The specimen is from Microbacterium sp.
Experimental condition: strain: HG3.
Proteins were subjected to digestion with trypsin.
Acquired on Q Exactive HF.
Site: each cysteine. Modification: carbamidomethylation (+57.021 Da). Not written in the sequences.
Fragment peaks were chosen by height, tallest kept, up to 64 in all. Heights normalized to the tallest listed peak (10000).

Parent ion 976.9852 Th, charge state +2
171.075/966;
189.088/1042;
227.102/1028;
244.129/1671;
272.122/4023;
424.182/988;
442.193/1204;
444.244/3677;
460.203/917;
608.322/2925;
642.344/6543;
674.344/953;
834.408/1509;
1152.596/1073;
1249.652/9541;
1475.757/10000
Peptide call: STTSTPEPPAGWVPTPEAK (probable)
Mods: none; Precursor mass error: +1.6 ppm; Explained intensity: 87%; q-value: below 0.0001; Observed mass: 1951.956 Da
Fragment annotation: y4 444.244, y6 +PT 642.344, y11 1152.596, y12 +P 1249.652, y14 +PE 1475.757, b2 +ST 189.088, b2-H2O 171.075, b3-H2O 272.122, b5-H2O 460.203, int. PE 227.102, int. PPAGWV 608.322